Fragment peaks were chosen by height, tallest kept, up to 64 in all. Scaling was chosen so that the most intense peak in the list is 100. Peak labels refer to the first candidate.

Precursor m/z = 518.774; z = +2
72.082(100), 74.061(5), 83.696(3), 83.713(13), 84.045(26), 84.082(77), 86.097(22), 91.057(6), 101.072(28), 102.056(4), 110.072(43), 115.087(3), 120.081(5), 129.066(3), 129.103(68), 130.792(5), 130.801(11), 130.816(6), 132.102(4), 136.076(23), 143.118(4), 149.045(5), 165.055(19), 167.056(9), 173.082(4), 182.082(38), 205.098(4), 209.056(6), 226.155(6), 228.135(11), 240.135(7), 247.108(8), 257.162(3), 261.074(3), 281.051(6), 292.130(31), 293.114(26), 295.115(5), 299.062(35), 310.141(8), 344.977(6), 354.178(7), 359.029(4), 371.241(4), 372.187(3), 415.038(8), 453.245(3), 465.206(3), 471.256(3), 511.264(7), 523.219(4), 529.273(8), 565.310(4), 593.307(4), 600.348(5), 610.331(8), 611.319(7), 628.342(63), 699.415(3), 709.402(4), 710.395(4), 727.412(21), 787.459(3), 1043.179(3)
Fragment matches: y1 182.082; y2 310.141; b2 257.162; b5 529.273; b6 628.342; b7 727.412; y2-H2O 292.130; y2-NH3 293.114; b2-NH3 240.135; b3-NH3 354.178; b5-H2O 511.264; b6-H2O 610.331; b6-NH3 611.319; b7-H2O 709.402; a6 600.348; a7 699.415; internal-NGTV 372.187; V immonium 72.082; T immonium 74.061; Q-NH3 immonium 84.045; K-NH3 immonium 84.082; Q immonium 101.072; Y immonium 136.076
Candidates, best first: {"KQNGTVVQY": "99%"}
PTMs: none
Calculated monoisotopic mass: 1035.5349 Da
Intensity explained: 58%
Backbone bonds with an ion: 5 of 8
Protein match: Nuclear pore complex protein Nup214 (NUP214, P35658)
Protein's organism: Homo sapiens
Stretches of unproven order: K1-Q2, N3-T5

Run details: The sample under study is from Homo sapiens. Sample conditions: material: leukemic blasts; clinical group: acute myeloid leukemia; extract: MHC class I peptides. The peptides were analyzed without enzymatic digestion. The measurements were made on Q Exactive HF.